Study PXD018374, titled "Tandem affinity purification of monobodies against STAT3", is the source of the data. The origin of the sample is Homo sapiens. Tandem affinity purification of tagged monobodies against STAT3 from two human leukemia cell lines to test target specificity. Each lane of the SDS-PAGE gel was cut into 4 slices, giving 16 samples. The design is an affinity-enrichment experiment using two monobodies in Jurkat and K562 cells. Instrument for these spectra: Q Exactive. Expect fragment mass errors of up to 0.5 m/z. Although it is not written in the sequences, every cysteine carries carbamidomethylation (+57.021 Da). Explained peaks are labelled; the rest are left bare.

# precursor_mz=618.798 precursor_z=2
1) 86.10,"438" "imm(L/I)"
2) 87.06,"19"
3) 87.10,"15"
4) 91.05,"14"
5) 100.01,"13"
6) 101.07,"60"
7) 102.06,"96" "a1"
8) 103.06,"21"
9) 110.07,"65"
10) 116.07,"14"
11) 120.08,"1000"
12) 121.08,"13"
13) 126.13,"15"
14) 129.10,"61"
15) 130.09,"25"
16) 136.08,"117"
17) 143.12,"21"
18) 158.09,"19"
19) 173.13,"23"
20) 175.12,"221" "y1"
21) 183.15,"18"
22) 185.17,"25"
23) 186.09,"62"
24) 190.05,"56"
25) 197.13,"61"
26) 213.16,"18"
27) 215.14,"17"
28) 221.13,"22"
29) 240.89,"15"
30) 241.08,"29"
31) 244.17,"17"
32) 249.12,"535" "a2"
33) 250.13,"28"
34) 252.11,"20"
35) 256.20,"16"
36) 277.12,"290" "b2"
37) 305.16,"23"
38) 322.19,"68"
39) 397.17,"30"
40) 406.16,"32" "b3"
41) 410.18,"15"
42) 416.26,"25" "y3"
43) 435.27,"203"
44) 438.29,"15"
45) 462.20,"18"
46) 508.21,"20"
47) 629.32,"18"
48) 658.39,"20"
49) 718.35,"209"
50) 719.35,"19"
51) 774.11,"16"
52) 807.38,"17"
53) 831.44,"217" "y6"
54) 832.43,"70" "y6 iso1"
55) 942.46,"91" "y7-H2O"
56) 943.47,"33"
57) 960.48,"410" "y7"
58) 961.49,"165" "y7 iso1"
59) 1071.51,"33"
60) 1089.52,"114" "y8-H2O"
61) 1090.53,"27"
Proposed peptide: EM[+15.9949]EMRQLQR
Certainty: probable, 90%
Molecular formula: C48H85N17O17S2 | Taxon: Homo sapiens | Neutral mass: 1235.581 Da